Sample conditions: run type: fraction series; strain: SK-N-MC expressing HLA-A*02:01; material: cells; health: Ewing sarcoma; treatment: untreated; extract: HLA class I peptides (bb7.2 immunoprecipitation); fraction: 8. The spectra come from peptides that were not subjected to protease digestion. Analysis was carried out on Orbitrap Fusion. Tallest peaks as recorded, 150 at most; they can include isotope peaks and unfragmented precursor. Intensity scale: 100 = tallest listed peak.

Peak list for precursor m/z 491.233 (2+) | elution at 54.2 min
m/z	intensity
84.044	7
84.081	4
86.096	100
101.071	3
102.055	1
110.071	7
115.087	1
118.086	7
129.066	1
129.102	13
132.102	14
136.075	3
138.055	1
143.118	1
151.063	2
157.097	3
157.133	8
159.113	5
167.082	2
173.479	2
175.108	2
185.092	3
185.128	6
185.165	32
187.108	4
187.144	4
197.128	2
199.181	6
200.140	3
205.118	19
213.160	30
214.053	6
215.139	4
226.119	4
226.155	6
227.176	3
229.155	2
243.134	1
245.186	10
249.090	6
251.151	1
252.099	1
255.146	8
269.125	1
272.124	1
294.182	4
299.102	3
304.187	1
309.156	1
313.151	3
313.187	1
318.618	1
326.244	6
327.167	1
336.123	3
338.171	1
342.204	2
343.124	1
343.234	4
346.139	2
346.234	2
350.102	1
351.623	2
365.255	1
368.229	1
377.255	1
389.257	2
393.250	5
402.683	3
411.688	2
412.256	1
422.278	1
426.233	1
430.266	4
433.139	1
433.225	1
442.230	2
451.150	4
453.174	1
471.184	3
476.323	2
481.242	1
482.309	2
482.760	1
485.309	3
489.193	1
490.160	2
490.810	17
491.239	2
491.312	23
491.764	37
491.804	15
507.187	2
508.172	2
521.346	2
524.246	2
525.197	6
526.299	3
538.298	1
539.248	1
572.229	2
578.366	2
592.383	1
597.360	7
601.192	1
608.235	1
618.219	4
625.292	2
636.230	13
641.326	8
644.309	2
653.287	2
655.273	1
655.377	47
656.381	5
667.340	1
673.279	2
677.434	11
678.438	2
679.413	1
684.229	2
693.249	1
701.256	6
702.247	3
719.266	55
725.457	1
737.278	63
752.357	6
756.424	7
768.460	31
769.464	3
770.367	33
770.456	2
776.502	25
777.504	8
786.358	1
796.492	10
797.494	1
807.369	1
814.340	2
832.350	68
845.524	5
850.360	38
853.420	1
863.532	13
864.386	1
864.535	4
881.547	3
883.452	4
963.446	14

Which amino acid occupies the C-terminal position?
Leucine or isoleucine, i.e. L/I.

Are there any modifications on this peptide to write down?
Yes, as follows: oxidation on M2.

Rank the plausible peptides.
TM[+15.9949]SDGQTLL (99%)

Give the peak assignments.
84.044 [imm(Q-17)], 86.096 [imm(L/I)], 101.071 [imm(Q)], 132.102 [y1], 185.092 [b2-64], 187.144 [int TL-28], 197.128 [int TL-18], 215.139 [int TL], 227.176 [y2-18], 245.186 [y2], 249.090 [b2], 272.124 [b3-64], 336.123 [b3], 346.234 [y3], 350.102 [int M[+15.9949]SD], 433.139 [b4-18], 451.150 [b4], 508.172 [b5], 572.229 [b6-64], 608.235 [a6], 618.219 [b6-18], 636.230 [b6], 673.279 [b7-64], 719.266 [b7-18], 737.278 [b7], 786.358 [b8-64], 832.350 [b8-18], 850.360 [b8]
Probably co-isolated: ALAKPPVVSV (2+), giving 118.086 [y1], 185.128 [b2], 205.118 [y2], 304.187 [y3], 578.366 [b6], 597.360 [y6], 677.434 [b7], 725.457 [y7], 776.502 [b8], 796.492 [y8], 863.532 [b9]